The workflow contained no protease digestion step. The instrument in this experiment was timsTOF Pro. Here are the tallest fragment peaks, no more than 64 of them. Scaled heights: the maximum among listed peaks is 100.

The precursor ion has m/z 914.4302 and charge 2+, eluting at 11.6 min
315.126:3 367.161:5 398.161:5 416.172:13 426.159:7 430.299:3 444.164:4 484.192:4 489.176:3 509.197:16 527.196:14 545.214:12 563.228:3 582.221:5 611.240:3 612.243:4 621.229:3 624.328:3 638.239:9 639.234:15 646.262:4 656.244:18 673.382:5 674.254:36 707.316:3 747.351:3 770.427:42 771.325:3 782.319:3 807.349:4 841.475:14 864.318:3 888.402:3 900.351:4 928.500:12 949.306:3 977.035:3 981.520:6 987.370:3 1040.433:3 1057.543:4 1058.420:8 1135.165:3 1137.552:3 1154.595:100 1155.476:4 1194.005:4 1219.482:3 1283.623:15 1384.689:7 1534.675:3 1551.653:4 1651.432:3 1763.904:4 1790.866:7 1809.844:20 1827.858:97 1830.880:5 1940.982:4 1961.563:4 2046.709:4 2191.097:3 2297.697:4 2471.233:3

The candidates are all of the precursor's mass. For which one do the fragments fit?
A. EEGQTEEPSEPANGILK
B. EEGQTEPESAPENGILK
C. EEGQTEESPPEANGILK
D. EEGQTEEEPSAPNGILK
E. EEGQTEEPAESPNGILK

The answer is B. b and y ions that find a matching peak: 10 for A, 16 for B, 8 for C, 7 for D and 9 for E.

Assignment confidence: confident, 99%
Fragment assignments: EGQ internal (315.126) | PENG internal (398.161) | a(4) (416.172) | b(4)-18 (426.159) | y(4) (430.299) | b(4) (444.164) | b(5)-18 (527.196) | b(5) (545.214) | PENGIL internal (624.328) | a(6) (646.262) | b(6)-18 (656.244) | y(6) (673.382) | b(6) (674.254) | y(7) (770.427) | b(7) (771.325) | y(8) (841.475) | b(8) (900.351) | y(9) (928.500) | b(9) (987.370) | y(10) (1057.543) | b(10) (1058.420) | y(11)-17 (1137.552) | y(11) (1154.595) | b(11) (1155.476) | y(12) (1283.623) | y(13) (1384.689) | b(15)-17 (1551.653)